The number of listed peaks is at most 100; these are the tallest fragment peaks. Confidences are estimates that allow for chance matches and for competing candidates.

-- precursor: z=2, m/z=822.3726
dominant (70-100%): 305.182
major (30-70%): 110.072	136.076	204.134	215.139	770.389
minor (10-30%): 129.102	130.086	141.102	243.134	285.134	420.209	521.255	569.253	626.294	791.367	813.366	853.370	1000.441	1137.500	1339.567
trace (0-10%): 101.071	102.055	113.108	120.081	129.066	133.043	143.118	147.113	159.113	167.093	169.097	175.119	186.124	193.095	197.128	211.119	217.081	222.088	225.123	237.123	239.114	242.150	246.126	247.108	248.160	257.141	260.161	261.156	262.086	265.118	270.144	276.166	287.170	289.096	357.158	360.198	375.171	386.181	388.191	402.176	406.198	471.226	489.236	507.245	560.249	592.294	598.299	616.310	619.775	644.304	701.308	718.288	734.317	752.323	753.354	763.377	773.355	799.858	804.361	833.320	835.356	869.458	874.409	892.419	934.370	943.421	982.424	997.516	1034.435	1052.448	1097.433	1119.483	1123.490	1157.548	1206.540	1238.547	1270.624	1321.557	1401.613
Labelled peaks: {"y1 +K(cam)": 204.134, "y2 +T": 305.182, "y3 +D": 420.209, "y4 +T": 521.255, "y5 +A": 592.294, "y6 +C(cam)": 752.323, "y7 +T": 853.370, "y8 +F": 1000.441, "y9 +H": 1137.500, "y9²⁺": 569.253, "y10 +T": 1238.547, "y10²⁺": 619.775, "y11 +Y": 1401.613, "y11²⁺": 701.308, "b2 +EI": 243.134, "b3 +Y": 406.198, "b4 +T": 507.245, "b5 +H": 644.304, "b6 +F": 791.367, "b7 +T": 892.419, "b8 +C(cam)": 1052.448, "b9 +A": 1123.490, "b11 +TD": 1339.567, "y1-H2O": 186.124, "y2-H2O": 287.170, "y6-H2O": 734.317, "y7-H2O": 835.356, "y8-H2O": 982.424, "y9-H2O": 1119.483, "y9-H2O²⁺": 560.249, "b2-H2O": 225.123, "b3-H2O": 388.191, "b4-H2O": 489.236, "b5-H2O": 626.294, "b6-H2O": 773.355, "b7-H2O": 874.409, "b8-H2O": 1034.435, "b11-H2O": 1321.557, "a1": 102.055, "a2": 215.139, "a5": 616.310, "a6": 763.377, "precursor-H2O²⁺": 813.366, "TH-CO internal": 211.119, "TD internal": 217.081, "YT-CO internal": 237.123, "TH internal": 239.114, "YT-H2O internal": 247.108, "HF-CO internal": 257.141, "TC(cam) internal": 262.086, "YT internal": 265.118, "HF internal": 285.134, "THF internal": 386.181, "YTH internal": 402.176, "imm H": 110.072, "imm F": 120.081, "imm C(cam)": 133.043, "imm Y": 136.076}
Peptide call: EIYTHFTC(cam)ATDTK(cam), probability 45%

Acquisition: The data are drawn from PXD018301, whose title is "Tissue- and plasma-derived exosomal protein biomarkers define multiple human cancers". The study covers Homo sapiens and Mus musculus. The study profiles the proteome of exosomes and exomeres from cancer cell lines, tissue explants, plasma and other bodily fluids to find pan-exosome markers and cancer-specific exosomal protein biomarkers. Sample conditions: strain: 4T1 (breast cancer cell line); material: exosomes from cell culture supernatant; extract: sequential ultracentrifugation, tryptic digest. For digestion, trypsin was used. Acquired with HCD fragmentation.